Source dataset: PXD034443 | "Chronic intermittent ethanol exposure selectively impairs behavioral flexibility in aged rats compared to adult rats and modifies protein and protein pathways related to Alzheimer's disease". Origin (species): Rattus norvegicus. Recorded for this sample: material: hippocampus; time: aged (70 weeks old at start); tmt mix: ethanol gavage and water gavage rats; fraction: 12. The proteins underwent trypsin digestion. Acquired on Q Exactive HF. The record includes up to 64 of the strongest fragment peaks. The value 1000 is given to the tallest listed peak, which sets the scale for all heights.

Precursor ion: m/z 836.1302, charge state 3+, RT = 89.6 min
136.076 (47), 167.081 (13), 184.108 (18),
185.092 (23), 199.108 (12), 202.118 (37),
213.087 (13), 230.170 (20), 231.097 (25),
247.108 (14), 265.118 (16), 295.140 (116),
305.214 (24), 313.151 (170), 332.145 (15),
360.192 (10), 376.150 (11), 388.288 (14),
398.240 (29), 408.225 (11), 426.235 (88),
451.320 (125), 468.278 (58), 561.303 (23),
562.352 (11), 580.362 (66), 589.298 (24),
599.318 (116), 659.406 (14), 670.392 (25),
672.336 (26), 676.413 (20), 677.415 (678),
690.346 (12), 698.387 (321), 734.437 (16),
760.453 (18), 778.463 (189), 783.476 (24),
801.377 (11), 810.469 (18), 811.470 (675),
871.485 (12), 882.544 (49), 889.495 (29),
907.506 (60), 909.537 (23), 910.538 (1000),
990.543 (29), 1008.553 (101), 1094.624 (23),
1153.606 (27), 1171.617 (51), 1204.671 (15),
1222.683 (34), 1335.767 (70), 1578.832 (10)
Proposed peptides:
* [TMTpro]-YMVLVPSQLYTETPEK[TMTpro] [very strong]
Modifications: a TMTpro tag on the N-terminus and a TMTpro tag on K16
Chemical formula: C103[13C]14H186N20[15N]4O33S
Calculated monoisotopic mass: 2505.3686 Da
Mass error: +0.1 ppm
Bonds covered: 14 of 15
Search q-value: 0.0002
Measured neutral mass: 2505.369 Da
Residues the ladder does not order: P6-S7
Assigned peaks: {"910.54": "b5", "677.42": "y3", "811.47": "b4", "698.39": "b3", "778.46": "y4", "313.15": "int. PSQ", "451.32": "y1", "295.14": "int. PSQ-H2O", "599.32": "b2", "1008.55": "y6", "426.24": "int. PSQL", "1335.77": "b9", "580.36": "y2", "907.51": "y5", "468.28": "b1", "1171.62": "y7", "882.54": "a5", "136.08": "imm(Y)", "1222.68": "b8", "889.50": "y5-H2O", "990.54": "y6-H2O", "1153.61": "y7-H2O", "670.39": "a3", "231.10": "int. TE", "305.21": "cleaved tag", "589.30": "int. PSQLY", "783.48": "a4", "185.09": "int. PS", "1094.62": "b7", "760.45": "y4-H2O", "265.12": "int. YT", "332.15": "int. TET", "1204.67": "b8-H2O", "659.41": "y3-H2O", "247.11": "int. YT-H2O", "213.09": "int. TE-H2O", "167.08": "int. PS-H2O", "199.11": "int. TP", "690.35": "int. PSQLYT", "562.35": "y2-H2O", "1578.83": "y11-H2O"}